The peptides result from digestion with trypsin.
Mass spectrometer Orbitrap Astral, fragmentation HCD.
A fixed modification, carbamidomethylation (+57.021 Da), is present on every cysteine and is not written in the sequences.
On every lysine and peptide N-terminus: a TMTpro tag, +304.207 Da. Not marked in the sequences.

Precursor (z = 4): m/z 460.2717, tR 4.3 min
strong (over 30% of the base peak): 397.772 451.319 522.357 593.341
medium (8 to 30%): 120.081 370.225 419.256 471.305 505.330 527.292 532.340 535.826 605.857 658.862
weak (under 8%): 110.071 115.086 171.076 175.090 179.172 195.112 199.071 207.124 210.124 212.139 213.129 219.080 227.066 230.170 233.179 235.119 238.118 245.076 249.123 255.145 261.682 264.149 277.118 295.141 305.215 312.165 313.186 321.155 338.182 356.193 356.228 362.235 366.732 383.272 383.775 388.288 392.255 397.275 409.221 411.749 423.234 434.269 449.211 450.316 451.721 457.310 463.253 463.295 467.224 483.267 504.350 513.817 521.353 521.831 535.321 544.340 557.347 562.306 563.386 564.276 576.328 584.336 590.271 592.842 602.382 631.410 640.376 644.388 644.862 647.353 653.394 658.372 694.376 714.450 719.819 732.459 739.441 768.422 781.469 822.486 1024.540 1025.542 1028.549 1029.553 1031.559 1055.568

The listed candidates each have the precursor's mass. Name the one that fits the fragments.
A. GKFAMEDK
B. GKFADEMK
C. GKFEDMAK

Answer: C, GKFEDMAK. How many b and y ions does each candidate match? 5 for A, 5 for B and 12 for C.

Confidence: 0.99
Fragment ions:
mz,ion
451.319,y(1)
522.357,y(2)
261.682,y(2)++
653.394,y(3)
768.422,y(4)
362.235,b(1)
397.772,b(2)++
471.305,b(3)++
535.826,b(4)++
593.341,b(5)++
658.862,b(6)++
694.376,b(7)++
505.330,y(2)-NH3
584.336,b(5)-H2O++
227.066,internal ED-H2O
245.076,internal ED
249.123,internal FE-CO
277.118,internal FE
120.081,immonium F
305.215,cleaved tag